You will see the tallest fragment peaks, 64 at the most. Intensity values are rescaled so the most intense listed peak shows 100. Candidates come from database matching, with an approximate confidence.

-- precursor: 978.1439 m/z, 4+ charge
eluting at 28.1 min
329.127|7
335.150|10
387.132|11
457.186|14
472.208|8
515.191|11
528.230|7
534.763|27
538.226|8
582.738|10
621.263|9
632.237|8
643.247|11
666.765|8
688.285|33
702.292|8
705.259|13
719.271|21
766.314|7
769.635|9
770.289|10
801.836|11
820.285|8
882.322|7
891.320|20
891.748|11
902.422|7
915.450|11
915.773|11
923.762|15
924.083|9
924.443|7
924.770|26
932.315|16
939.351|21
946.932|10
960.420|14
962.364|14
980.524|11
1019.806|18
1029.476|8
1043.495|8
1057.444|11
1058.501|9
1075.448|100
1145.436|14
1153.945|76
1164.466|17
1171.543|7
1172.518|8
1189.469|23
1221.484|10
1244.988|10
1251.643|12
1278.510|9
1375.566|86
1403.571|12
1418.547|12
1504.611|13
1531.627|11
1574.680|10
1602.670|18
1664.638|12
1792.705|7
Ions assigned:
* 335.150 = y2
* 472.208 = y3
* 632.237 = y4
* 719.271 = y5
* 939.351 = y7
* 1164.466 = y9
* 582.738 = y9^2
* 1221.484 = y10
* 1278.510 = y11
* 1375.566 = y12
* 688.285 = y12^2
* 1504.611 = y13
* 1664.638 = y14
* 1792.705 = y15
* 1153.945 = y19^2
* 769.635 = y19^3
* 1189.469 = y20^2
* 960.420 = b9
* 1075.448 = b10
* 538.226 = b10^2
* 666.765 = b12^2
* 1403.571 = b13
* 702.292 = b13^2
* 1531.627 = b14
* 766.314 = b14^2
* 1602.670 = b15
* 801.836 = b15^2
* 1145.436 = y19-NH3^2
* 1244.988 = y21-NH3^2
* 1057.444 = b10-H2O
* 329.127 = internal PC(cam)A
* 387.132 = internal PC(cam)E
* 457.186 = internal PC(cam)AQ
* 515.191 = internal PC(cam)EQ
* 643.247 = internal PC(cam)EQQ
Peptide matches:
* LAADGRSC(cam)EDPC(cam)AQAPC(cam)EQQC(cam)EPGGPQGYSC(cam)HC(cam)R via the M+1 peak (prob. 90%)
Elemental formula: C152H234N52O58S6
Calculated mass: 3907.5284 Da
Cleavages seen: 18 of 33
Order not fixed by the main ion series: L1-E9, P11-C12, P16-Q19, P26-Q27, G28-Y29, C33-R34

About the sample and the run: This sample is of Homo sapiens origin. Experimental condition: strain: primary adipose-derived stem cells; medium: StemPro E8 serum- and albumin-free medium; time: 24 h preconditioning; method: nanoUPLC C18 reversed phase, Q Exactive Plus, positive mode, label-free. Proteolytic enzyme: trypsin. Frag. method: HCD.